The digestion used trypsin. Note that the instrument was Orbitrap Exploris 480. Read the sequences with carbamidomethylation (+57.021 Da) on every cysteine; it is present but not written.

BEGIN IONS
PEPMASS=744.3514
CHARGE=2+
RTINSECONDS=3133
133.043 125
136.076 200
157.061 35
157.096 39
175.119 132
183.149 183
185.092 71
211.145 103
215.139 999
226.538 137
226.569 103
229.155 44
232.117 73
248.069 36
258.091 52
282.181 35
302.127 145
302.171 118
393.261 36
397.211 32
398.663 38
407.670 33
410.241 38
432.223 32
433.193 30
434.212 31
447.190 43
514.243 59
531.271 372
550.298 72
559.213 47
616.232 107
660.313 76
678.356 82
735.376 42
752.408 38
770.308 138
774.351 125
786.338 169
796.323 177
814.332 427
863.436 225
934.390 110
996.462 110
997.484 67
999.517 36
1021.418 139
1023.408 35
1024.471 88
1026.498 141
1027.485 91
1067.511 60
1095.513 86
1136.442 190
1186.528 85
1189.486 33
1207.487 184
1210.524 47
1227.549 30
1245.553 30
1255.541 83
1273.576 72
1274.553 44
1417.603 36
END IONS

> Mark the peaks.
imm(C(cam)) 133.043
imm(Y) 136.076
y_2 215.139
y_3 302.171
b_9++ 432.223
b_5 550.298
b_7 678.356
b_8 735.376
b_9 863.436
b_10 1026.498
b_11 1186.528
b_12-H2O 1255.541

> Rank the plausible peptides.
LGLHEGAGQYCSPV (prob. 99%)

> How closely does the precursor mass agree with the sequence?
We calculate m/z 744.3510, so the error is +0.5 ppm.

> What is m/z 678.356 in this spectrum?
The signal at m/z 678.356 corresponds to b_7, namely the first 7 residues (LGLHEGA), charge 1+.

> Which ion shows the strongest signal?
The identity of the m/z 215.139 peak is y_2: the last 2 residues (PV), charge 1+.